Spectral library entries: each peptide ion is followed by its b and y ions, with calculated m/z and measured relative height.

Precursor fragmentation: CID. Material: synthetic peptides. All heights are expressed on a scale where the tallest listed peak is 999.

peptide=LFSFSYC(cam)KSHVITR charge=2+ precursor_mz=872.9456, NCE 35
261.160 30 b2
276.167 50 y2
348.192 50 b3
389.251 210 y3
488.319 200 y4
500.771 30 y8++
517.244 20 b8++
560.760 10 b9++
582.292 100 b5
625.378 529 y5
629.290 20 b10++
678.824 10 b11++
699.353 300 y11++
712.410 959 y6
735.366 30 b12++
742.869 999 y12++
745.356 50 b6
785.890 20 b13++
816.404 380 y13++
840.505 549 y7
905.386 20 b7
1000.536 709 y8
1033.481 70 b8
1120.513 130 b9
1163.599 500 y9
1250.631 460 y10
1257.572 80 b10
1356.641 230 b11
1397.699 90 y11
1469.725 150 b12
1484.731 160 y12
1570.772 80 b13

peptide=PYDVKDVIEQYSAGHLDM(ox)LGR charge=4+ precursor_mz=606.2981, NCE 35
232.140 20 y2
246.634 20 y4++
261.123 70 b2
286.481 10 y7+++
304.147 20 y5++
345.224 20 y3
358.178 20 y10+++
359.674 50 b6++
360.689 30 y6++
376.150 120 b3
409.208 60 b7++
412.533 30 y11+++
429.219 90 y7++
455.219 30 y12+++
457.729 140 y8++
465.750 100 b8++
475.219 120 b4
492.260 140 y4
493.248 230 y9++
498.233 50 y13+++
530.271 130 b9++
535.928 50 y14+++
536.764 390 y10++
568.951 240 y15+++
594.301 170 b10++
618.296 290 y11++
644.311 50 b17+++
649.991 160 y17+++
675.832 90 b11++
682.325 140 y12++
683.014 589 y18+++
693.323 40 b18+++
718.341 80 b6
719.348 50 b12++
720.371 150 y6
721.356 999 y19+++
731.017 60 b19+++
746.846 300 y13++
750.025 30 b20+++
754.867 80 b13++
775.711 579 y20+++
783.378 40 b14++
803.388 150 y14++
817.409 110 b7
851.907 60 b15++
852.922 80 y15++
857.430 30 y7
908.449 10 b16++
910.436 100 y16++
914.451 60 y8
930.493 100 b8
974.483 20 y17++
985.488 20 y9
1039.480 10 b18++
1059.536 30 b9
1072.520 20 y10
1187.594 10 b10

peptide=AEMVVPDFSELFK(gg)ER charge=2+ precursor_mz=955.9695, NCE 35
332.127 60 b3
431.196 180 b4
530.264 180 b5
546.299 40 y3
642.815 10 y9++
691.341 120 y10++
693.368 60 y4
740.875 60 y11++
790.409 60 y12++
806.452 60 y5
855.930 70 y13++
868.914 20 b14++
889.412 50 b8
920.451 30 y14++
935.495 50 y6
976.444 10 b9
1022.527 50 y7
1169.595 40 y8
1218.571 20 b11
1284.622 20 y9
1365.640 30 b12
1381.675 999 y10
1480.743 90 y11
1579.812 10 y12
1607.777 10 b13

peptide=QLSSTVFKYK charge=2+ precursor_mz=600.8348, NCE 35
242.150 140 b2
310.176 260 y2
329.182 60 b3
342.708 10 y5++
416.214 20 b4
436.747 90 y7++
438.271 160 y3
446.250 40 b8++
480.263 240 y8++
517.262 40 b5
527.782 120 b9++
536.805 170 y9++
585.340 420 y4
616.330 50 b6
684.408 190 y5
763.398 60 b7
785.456 170 y6
872.488 170 y7
891.493 40 b8
959.520 999 y8
1054.557 120 b9
1072.604 50 y9

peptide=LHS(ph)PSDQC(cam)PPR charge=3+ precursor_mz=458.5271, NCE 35
175.119 40 y1
185.116 60 y3++
251.150 60 b2
265.131 80 y4++
272.172 110 y2
301.620 20 b5++
329.160 120 y5++
359.134 140 b6++
369.224 999 y3
386.674 110 y6++
418.149 60 b3
423.163 320 b7++
430.190 190 y7++
478.716 30 y8++
503.178 539 b8++
515.201 30 b4
529.255 350 y4
551.705 20 b9++
562.216 30 y9++
600.231 60 b10++
602.233 40 b5
630.745 20 y10++
657.314 30 y5
717.260 80 b6
772.341 10 y6
845.319 40 b7
1005.350 20 b8